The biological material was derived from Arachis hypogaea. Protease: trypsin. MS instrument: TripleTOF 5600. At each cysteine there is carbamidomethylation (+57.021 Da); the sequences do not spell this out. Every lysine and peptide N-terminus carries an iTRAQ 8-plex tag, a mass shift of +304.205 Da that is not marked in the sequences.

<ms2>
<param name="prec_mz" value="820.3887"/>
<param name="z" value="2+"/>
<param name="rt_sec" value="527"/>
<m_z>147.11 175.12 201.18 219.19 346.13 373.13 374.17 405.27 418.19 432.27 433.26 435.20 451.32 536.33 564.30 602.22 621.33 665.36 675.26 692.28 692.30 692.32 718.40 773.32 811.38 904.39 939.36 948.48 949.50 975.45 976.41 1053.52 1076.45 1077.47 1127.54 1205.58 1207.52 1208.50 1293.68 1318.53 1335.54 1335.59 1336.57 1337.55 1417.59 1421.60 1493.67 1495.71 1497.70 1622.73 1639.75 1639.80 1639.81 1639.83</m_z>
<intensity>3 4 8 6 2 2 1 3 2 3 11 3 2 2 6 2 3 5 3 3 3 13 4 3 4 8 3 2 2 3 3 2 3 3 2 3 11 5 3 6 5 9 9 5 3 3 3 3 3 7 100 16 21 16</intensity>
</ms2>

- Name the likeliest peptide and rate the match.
  1. QMTAPDQEMER: 0.99

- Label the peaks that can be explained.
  {"175.12": "y1", "405.27": "a1", "433.26": "b1", "435.20": "y3", "536.33": "a2", "564.30": "b2", "665.36": "b3", "692.30": "y5", "718.40": "b4-H2O", "811.38": "precursor-H2O 2+", "904.39": "y7", "948.48": "b6", "1205.58": "b8", "1207.52": "y10"}

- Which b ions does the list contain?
  b1, b2, b3, b6 and b8.

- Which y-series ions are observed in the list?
  y1, y3, y5, y7 and y10.